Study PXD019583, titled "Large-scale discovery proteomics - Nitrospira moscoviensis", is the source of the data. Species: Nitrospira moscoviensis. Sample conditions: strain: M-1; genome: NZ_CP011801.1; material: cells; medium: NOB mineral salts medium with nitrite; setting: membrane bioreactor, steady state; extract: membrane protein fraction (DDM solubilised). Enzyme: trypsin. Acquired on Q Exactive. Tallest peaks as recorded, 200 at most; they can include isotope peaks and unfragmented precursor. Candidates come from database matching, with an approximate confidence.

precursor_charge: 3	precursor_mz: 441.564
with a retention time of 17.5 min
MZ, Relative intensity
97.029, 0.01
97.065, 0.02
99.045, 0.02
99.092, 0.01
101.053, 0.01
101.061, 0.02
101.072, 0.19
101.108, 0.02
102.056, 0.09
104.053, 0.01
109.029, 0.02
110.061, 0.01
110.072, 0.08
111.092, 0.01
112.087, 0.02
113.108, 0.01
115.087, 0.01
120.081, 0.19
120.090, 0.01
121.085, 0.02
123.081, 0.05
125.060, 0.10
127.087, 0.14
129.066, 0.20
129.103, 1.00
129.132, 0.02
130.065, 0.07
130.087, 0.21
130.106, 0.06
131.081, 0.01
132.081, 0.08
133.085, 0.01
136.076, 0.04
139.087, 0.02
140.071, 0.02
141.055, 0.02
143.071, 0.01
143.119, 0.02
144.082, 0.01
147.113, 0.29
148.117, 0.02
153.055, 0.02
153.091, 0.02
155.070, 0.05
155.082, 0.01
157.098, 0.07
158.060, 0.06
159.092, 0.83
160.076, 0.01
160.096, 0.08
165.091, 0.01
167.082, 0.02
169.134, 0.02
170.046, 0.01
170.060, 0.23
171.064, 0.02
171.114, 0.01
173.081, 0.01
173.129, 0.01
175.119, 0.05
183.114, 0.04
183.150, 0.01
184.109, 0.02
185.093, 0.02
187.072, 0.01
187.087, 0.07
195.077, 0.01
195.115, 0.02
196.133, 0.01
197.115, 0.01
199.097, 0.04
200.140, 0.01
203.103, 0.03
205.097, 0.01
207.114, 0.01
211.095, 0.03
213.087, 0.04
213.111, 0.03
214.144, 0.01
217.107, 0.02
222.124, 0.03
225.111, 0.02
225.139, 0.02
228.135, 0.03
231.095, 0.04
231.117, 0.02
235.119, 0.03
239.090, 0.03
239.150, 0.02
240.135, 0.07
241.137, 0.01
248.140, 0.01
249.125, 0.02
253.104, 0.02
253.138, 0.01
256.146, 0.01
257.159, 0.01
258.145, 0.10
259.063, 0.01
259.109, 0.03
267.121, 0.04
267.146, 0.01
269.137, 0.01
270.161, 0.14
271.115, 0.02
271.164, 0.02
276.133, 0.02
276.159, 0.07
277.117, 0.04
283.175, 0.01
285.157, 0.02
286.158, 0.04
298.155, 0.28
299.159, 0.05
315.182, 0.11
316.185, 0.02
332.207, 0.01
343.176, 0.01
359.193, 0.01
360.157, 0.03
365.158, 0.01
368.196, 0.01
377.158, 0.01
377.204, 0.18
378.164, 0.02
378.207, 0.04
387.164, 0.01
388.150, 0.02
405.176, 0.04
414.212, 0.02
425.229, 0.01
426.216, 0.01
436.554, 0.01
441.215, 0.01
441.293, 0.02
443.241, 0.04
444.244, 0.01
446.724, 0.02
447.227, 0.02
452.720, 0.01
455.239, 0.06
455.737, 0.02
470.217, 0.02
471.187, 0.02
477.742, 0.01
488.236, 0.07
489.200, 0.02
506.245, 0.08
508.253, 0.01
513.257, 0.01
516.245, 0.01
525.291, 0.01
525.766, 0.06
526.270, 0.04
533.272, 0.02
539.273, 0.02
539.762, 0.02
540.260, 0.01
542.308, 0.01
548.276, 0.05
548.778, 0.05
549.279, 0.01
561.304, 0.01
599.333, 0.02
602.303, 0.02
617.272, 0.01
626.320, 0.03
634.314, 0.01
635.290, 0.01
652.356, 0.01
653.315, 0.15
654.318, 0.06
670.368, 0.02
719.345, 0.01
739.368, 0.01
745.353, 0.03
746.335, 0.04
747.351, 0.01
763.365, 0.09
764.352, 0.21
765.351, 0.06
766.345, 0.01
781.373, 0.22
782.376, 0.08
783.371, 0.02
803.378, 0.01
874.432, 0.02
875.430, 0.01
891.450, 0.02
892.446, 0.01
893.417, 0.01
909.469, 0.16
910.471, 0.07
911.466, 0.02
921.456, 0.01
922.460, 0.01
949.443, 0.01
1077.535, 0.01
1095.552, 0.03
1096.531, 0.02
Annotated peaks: 147.113 y1; 276.159 y2; 377.204 y3; 506.245 y4; 653.315 y5; 781.373 y6; 909.469 y7; 455.239 y7++; 1095.552 y8; 548.276 y8++; 626.320 y10++; 129.066 b2; 228.135 b3; 414.212 b4; 542.308 b5; 670.368 b6; 129.103 y1-H2O; 130.087 y1-NH3; 258.145 y2-H2O; 359.193 y3-H2O; 488.236 y4-H2O; 763.365 y6-H2O; 764.352 y6-NH3; 891.450 y7-H2O; 446.724 y7-NH3++; 1077.535 y8-H2O; 539.273 y8-H2O++; 539.762 y8-NH3++; 652.356 b6-H2O; 101.072 a2; 200.140 a3; 157.098 int. GV; 248.140 int. QF-CO; 249.125 int. FE-CO; 257.159 int. KQ; 259.109 int. FE-H2O; 276.133 int. QF; 277.117 int. FE; 286.158 int. VW; 315.182 int. WK; 343.176 int. GVW; 360.157 int. FET-H2O; 378.164 int. FET; 387.164 int. QFE-H2O; 405.176 int. QFE; 443.241 int. WKQ; 533.272 int. KQFE; 101.108 Imm-K; 102.056 Imm-E; 120.081 Imm-F; 159.092 Imm-W; 121.085 Imm-F isotope; 148.117 y1 isotope; 160.096 Imm-W isotope; 316.185 int. WK isotope; 378.207 y3 isotope; 444.244 int. WKQ isotope; 447.227 y7-NH3++ isotope; 455.737 y7++ isotope; 540.260 y8-NH3++ isotope; 548.778 y8++ isotope; 549.279 y8++ 2nd isotope; 654.318 y5 isotope; 765.351 y6-NH3 isotope; 782.376 y6 isotope; 892.446 y7-H2O isotope; 910.471 y7 isotope; 911.466 y7 2nd isotope
Interpretation: AGVWKQFETEK
Confidence: firm
Formula: C61H91N15O18
Calculated monoisotopic mass: 1321.6667 Da
Precursor neutral mass: 1321.670 Da
Order taken from the database: none